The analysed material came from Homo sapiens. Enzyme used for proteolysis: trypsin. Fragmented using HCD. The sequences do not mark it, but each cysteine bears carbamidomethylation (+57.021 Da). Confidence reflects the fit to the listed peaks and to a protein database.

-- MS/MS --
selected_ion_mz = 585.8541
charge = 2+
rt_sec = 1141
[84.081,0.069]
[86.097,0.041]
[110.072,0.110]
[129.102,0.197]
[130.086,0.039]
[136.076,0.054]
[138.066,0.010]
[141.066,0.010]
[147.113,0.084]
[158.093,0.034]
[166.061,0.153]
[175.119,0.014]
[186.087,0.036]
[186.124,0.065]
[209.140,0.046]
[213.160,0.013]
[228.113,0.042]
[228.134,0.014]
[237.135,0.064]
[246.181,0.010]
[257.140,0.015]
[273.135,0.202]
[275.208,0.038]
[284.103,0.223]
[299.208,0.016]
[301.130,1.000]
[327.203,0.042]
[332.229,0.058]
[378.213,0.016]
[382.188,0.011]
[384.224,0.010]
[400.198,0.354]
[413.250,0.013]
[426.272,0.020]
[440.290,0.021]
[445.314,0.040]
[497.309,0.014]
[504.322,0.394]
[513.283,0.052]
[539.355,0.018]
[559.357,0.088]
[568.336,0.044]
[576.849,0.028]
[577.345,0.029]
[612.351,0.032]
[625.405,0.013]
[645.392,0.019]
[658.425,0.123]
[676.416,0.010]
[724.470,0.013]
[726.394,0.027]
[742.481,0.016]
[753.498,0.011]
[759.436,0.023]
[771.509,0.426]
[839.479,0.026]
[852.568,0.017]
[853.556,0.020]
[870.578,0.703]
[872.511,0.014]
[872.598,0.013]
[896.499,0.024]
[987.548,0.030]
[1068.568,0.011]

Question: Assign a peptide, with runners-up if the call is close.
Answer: YHVLVNLGKK
Estimated confidence: firm, 99%

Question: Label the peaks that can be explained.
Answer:
mz,ion
84.081,immonium K-NH3
86.097,immonium L/I
110.072,immonium H
129.102,y1-H2O
130.086,y1-NH3
136.076,immonium Y
147.113,y1
186.124,int GK
209.140,int HV-CO
213.160,int VL
228.134,int NL
237.135,int HV
273.135,a2
275.208,y2
299.208,int LGK
301.130,b2
327.203,int LVN
332.229,y3
382.188,b3-H2O
384.224,int VNLG
400.198,b3
413.250,int NLGK
426.272,int VLVN
440.290,int LVNL
445.314,y4
504.322,y9++
513.283,b4
559.357,y5
576.849,precursor-H2O++
577.345,precursor-NH3++
612.351,b5
658.425,y6
726.394,b6
771.509,y7
839.479,b7
853.556,y8-NH3
870.578,y8
896.499,b8

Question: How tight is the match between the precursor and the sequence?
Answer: Theory gives m/z 585.8533; the error is then +1.3 ppm.

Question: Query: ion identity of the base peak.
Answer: The ion observed at m/z 301.130 is b2. It represents the first 2 residues (YH), charge 1+.

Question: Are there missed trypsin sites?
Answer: Number missed: 1, directly after K9.

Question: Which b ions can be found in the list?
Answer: b2, b3, b4, b5, b6, b7 and b8.